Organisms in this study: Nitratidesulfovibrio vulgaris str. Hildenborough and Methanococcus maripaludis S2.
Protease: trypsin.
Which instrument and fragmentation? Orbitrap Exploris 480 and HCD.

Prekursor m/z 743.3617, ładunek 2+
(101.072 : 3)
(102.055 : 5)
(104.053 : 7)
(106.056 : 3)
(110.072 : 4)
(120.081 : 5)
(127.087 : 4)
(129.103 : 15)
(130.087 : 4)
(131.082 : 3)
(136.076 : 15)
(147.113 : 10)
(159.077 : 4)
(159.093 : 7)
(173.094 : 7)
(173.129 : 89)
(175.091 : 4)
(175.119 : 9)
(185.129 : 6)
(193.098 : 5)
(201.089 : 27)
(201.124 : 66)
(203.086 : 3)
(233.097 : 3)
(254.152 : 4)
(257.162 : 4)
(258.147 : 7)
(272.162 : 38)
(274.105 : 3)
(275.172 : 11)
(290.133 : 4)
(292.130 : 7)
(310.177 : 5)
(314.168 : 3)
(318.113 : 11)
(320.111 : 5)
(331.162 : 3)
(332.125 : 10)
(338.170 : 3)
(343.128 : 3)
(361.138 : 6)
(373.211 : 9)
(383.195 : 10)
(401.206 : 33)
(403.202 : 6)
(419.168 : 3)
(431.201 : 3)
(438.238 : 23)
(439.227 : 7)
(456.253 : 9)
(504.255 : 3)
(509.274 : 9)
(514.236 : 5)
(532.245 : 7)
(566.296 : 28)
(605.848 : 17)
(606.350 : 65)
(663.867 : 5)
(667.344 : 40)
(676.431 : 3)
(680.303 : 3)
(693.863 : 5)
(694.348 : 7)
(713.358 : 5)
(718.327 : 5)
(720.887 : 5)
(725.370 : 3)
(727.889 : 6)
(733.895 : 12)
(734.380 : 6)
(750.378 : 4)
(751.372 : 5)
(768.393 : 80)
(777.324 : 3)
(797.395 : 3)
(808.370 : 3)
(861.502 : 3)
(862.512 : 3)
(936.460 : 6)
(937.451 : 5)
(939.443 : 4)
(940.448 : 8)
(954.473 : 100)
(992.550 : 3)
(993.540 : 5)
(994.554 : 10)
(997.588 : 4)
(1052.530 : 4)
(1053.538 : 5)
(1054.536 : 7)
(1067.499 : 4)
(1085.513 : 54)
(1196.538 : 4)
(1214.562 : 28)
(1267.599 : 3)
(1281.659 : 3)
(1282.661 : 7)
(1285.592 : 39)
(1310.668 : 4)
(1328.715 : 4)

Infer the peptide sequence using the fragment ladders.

Precursor record: m/z 743.3617 | charge 2+ | neutral mass 1484.709 Da.

y series (read from the C-terminus; start 19.018, water plus a proton):
y1 147.113: +128.095 = K
y2 275.172: +128.059 = Q
y3 438.238: +163.066 = Y
y4 509.274: +71.036 = A
y5 566.296: +57.022 = G
y6 667.344: +101.048 = T
y7 768.393: +101.049 = T
y8 954.473: +186.080 = W
y9 1085.513: +131.040 = M
y10 1214.562: +129.049 = E
y11 1285.592: +71.030 = A
The last y ion falls 200.12 short of MH+, which corresponds to a mass that would fit L/I + S, or T + V

b series, read from the N-terminus, beginning at a proton (1.007):
b2 201.124: +200.117 = a mass that would fit L/I + S, or T + V
b3 272.162: +71.038 = A
b4 401.206: +129.044 = E
b5 532.245: +131.039 = M
b6 718.327: +186.082 = W

These singly charged ions give only part of the sequence: <gap 200.117>AEMWTTGAYQK.

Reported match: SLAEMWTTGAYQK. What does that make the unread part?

- SL: calculated 200.116, observed 200.117
Whole peptide: calculated 1484.697 Da, measured 1484.709.

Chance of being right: 99%
Assignments:
- 101.072: Imm-Q
- 102.055: Imm-E
- 104.053: Imm-M
- 129.103: y1-H2O
- 130.087: y1-NH3
- 131.082: internal TG-CO
- 136.076: Imm-Y
- 147.113: y1
- 159.077: internal TG
- 159.093: Imm-W
- 173.094: internal AE-CO
- 173.129: a2
- 185.129: internal LA
- 201.089: internal AE
- 201.124: b2
- 254.152: b3-H2O
- 257.162: y2-H2O
- 258.147: y2-NH3
- 272.162: b3
- 275.172: y2
- 292.130: internal YQ
- 331.162: internal TTGA
- 373.211: a4
- 383.195: b4-H2O
- 401.206: b4
- 438.238: y3
- 504.255: a5
- 509.274: y4
- 514.236: b5-H2O
- 532.245: b5
- 566.296: y5
- 667.344: y6
- 718.327: b6
- 750.378: y7-H2O
- 751.372: y7-NH3
- 768.393: y7
- 936.460: y8-H2O
- 937.451: y8-NH3
- 954.473: y8
- 1067.499: y9-H2O
- 1085.513: y9
- 1196.538: y10-H2O
- 1214.562: y10
- 1285.592: y11